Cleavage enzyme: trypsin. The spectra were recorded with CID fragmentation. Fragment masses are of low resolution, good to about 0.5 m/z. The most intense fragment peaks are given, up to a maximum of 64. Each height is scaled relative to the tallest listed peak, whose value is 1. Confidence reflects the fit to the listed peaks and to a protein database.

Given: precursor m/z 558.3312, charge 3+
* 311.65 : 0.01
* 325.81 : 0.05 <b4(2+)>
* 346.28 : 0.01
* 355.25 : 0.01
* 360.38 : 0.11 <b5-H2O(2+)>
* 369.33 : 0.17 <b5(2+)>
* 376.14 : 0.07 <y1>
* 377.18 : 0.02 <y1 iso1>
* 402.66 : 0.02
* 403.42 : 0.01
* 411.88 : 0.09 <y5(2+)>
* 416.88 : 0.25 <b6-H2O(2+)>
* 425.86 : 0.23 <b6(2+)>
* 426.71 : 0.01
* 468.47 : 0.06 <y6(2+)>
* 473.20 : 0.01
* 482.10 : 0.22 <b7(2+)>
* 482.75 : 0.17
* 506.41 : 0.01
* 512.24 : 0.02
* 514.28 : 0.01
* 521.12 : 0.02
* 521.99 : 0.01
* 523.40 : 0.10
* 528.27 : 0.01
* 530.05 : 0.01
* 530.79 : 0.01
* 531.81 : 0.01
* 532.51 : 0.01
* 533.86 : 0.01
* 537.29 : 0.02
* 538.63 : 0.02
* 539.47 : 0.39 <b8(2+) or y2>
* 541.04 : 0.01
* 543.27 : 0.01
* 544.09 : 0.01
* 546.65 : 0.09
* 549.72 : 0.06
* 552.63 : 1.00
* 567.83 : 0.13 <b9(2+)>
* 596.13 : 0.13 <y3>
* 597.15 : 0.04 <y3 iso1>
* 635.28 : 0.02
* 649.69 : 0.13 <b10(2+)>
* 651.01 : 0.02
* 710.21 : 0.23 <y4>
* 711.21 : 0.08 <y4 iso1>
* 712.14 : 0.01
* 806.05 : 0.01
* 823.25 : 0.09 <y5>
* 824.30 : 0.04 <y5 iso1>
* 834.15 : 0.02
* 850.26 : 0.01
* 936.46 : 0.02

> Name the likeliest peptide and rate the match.
[TMT6plex]-SVPHSIINGYK[TMT6plex] - 99%